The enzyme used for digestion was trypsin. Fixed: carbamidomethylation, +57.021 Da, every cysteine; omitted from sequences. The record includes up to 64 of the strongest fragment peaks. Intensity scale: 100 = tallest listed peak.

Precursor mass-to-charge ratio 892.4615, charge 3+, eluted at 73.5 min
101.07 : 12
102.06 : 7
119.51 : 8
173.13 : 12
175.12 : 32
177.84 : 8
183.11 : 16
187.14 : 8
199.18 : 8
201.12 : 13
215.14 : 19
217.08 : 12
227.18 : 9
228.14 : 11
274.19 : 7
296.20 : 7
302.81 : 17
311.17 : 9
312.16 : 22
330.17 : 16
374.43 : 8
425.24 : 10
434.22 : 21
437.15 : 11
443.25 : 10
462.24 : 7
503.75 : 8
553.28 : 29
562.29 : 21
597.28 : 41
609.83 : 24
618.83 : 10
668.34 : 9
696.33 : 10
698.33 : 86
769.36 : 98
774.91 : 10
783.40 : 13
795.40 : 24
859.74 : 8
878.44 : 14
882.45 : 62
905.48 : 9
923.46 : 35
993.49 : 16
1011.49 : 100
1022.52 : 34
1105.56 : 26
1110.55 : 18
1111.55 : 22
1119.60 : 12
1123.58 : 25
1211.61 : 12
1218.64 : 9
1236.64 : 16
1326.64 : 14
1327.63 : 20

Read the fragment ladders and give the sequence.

The precursor sits at m/z 892.4615 with charge 3+, so the neutral mass is 2674.363 Da.

y ions read from the C-terminal end; the starting point is water plus a proton (19.018):
y1 175.12: +156.10 = R
y2 274.19: +99.07 = V
y3 434.22: +160.03 = C(+57.02)
y4 597.28: +163.06 = Y
y5 698.33: +101.05 = T
y6 769.36: +71.03 = A
y7 882.45: +113.09 = L/I
y8 1011.49: +129.04 = E
y9 1110.55: +99.06 = V
y10 1211.61: +101.06 = T
y11 1326.64: +115.03 = D
MH+ - last y ion: 1348.73 = an unassigned stretch

b series, N-terminal residue first, counted from a proton (1.007):
b(n) 696.33: +695.32 = an unassigned stretch
b(n) 795.40: +99.07 = V
b(n) 923.46: +128.06 = Q
b(n) 1022.52: +99.06 = V
b(n) 1123.58: +101.06 = T

Across the two ladders, b 1123.58 to the complement of y 1326.64: 226.16 = perhaps L/I + L/I

Together the steps give {695.32}VQVT{226.16}DTVELATYCVR, with each open stretch written as its mass. Each L may be isoleucine.

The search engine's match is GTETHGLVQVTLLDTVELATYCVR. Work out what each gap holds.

695.32 Da is GTETHGL, whose residues add up to 695.324.
226.16 Da is LL, whose residues add up to 226.168.
Peptide mass: 2674.364 Da (calculated).

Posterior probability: 0.99
Peak annotations: 101.07 = imm(Q), 102.06 = imm(E), 173.13 = VT-CO internal, 175.12 = y1, 183.11 = VT-H2O internal, 187.14 = TL-CO internal, 201.12 = VT internal, 215.14 = TL internal, 217.08 = DT internal, 228.14 = VQ internal, 274.19 = y2, 312.16 = LDT-H2O internal, 330.17 = LDT internal, 434.22 = y3, 443.25 = TLLD internal, 462.24 = b9²⁺, 553.28 = b11-H2O²⁺, 562.29 = b11²⁺, 597.28 = y4, 609.83 = b12-H2O²⁺, 618.83 = b12²⁺, 668.34 = a7, 696.33 = b7, 698.33 = y5, 769.36 = y6, 774.91 = b15-NH3²⁺, 783.40 = b15²⁺, 795.40 = b8, 882.45 = y7, 923.46 = b9, 993.49 = y8-H2O, 1011.49 = y8, 1022.52 = b10, 1105.56 = b11-H2O, 1110.55 = y9, 1111.55 = y9 iso1, 1123.58 = b11, 1211.61 = y10, 1218.64 = b12-H2O, 1236.64 = b12, 1326.64 = y11